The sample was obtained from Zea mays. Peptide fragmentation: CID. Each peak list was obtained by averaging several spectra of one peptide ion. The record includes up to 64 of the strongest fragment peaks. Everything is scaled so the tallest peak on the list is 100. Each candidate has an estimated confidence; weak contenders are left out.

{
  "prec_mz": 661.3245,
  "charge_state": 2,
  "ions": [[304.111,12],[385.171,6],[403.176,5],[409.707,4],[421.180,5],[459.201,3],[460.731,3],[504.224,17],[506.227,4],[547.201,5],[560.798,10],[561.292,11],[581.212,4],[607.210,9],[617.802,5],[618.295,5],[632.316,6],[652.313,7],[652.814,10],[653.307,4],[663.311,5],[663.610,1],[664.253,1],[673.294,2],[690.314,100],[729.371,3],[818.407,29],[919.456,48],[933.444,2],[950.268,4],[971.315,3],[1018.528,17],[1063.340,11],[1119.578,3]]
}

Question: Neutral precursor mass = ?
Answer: Result 1320.634 Da; calc: (m/z − 1.00728) × 2.

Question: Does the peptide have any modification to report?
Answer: No, none to report.

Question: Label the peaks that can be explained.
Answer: 690.314 -> y6; 919.456 -> y8; 818.407 -> y7; 504.224 -> b5; 1018.528 -> y9; 304.111 -> b3; 652.814 -> precursor-H2O++ iso1; 652.313 -> precursor-H2O++; 385.171 -> b4-H2O; 632.316 -> b6; 618.295 -> y11++ iso1; 403.176 -> b4; 617.802 -> y11++; 506.227 -> y4; 653.307 -> precursor-H2O++ iso2; 409.707 -> y7++; 729.371 -> b7; 1119.578 -> y10; 673.294 -> y6-NH3

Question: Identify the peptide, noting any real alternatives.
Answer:
1. SDTVTKPSEAMR, very strong, 99%